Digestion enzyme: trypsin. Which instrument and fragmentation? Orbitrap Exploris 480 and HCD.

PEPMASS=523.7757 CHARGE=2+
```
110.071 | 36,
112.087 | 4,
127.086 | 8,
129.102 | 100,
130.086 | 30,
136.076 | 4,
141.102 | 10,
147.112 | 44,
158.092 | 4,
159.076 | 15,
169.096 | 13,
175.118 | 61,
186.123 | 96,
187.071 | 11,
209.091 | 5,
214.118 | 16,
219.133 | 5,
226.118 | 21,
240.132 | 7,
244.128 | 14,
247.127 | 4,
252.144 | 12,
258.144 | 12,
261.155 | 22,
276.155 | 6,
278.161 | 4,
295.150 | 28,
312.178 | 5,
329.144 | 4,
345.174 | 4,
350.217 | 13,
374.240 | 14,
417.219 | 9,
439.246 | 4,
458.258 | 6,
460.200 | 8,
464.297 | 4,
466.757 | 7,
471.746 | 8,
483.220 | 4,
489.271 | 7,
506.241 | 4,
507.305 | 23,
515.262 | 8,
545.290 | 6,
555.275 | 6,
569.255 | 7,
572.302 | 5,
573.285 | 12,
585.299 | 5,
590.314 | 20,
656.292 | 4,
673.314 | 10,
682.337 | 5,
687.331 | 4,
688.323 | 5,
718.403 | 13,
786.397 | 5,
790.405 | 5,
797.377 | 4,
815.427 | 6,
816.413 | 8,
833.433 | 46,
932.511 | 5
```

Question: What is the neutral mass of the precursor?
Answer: 1045.537 Da. Working: subtract the proton mass 1.00728 from the m/z, then multiply by 2.

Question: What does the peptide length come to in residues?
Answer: Its length is 9 residues.

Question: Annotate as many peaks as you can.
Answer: y1 = 147.112 | y2 = 261.155 | y3 = 374.240 | y4 = 489.271 | y5 = 590.314 | y6 = 718.403 | y7 = 833.433 | y7^2+ = 417.219 | y8 = 932.511 | y8^2+ = 466.757 | b2 = 214.118 | b3 = 329.144 | b6 = 673.314 | b7 = 786.397 | y1-H2O = 129.102 | y1-NH3 = 130.086 | y2-NH3 = 244.128 | y5-H2O = 572.302 | y5-NH3 = 573.285 | y7-H2O = 815.427 | y7-NH3 = 816.413 | b6-NH3 = 656.292 | a2 = 186.123 | parent-NH3^2+ = 515.262 | int(DKT) = 345.174 | int(KTDI) = 458.258 | int(DKTD) = 460.200

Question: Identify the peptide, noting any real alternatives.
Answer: NVDKTDINK, probability 0.99

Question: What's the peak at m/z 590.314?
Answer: The ion y5 gives the peak at m/z 590.314; it corresponds to the last 5 residues (TDINK), charge 1+.

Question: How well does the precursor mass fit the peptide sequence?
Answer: The m/z calculates to 523.7775, so the error is -3.4 ppm.